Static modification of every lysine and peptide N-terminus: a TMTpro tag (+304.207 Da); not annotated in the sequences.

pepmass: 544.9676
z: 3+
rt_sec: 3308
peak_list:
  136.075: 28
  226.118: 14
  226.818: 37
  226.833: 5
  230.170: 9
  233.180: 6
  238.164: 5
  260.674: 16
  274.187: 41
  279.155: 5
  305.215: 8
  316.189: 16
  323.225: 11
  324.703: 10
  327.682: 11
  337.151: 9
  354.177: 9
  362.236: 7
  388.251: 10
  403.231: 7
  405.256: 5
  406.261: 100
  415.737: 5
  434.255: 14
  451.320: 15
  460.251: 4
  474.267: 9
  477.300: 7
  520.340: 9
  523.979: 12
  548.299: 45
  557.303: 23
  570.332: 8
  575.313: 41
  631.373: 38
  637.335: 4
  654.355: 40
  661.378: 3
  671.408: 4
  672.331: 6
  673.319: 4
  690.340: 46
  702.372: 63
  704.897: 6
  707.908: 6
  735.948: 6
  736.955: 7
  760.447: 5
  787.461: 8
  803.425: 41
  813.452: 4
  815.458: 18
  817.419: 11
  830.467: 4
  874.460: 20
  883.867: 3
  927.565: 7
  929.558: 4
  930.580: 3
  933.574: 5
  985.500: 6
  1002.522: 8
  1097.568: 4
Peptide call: TPQQALDTAVER
Estimated confidence: near certain
Modifications: only the fixed ones
Calculated monoisotopic mass: 1631.8803 Da
Matched intensity: 40%
Bonds covered: 8 of 11
Observed mass: 1631.881 Da
Stretches of unproven order: P2-Q3, V10-R12
Explained peaks: y5-18^2+ 279.155; tag ion 305.215; int. PQQ 354.177; y3 403.231; b1 406.261; y4 474.267; y5-18 557.303; y5 575.313; b3 631.373; y6-18 672.331; y6-17 673.319; y6 690.340; y7 803.425; b5 830.467; y8 874.460; y9-17 985.500; y9 1002.522
Probable second peptide in the scan: ENPGIYPPADVR (3+, m/z 544.63): y2 274.187; y4 460.251; b2 548.299; y6 654.355; b4 702.372; b5 815.458; y7 817.419

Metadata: Digest: trypsin. Data acquired on Orbitrap Fusion Lumos.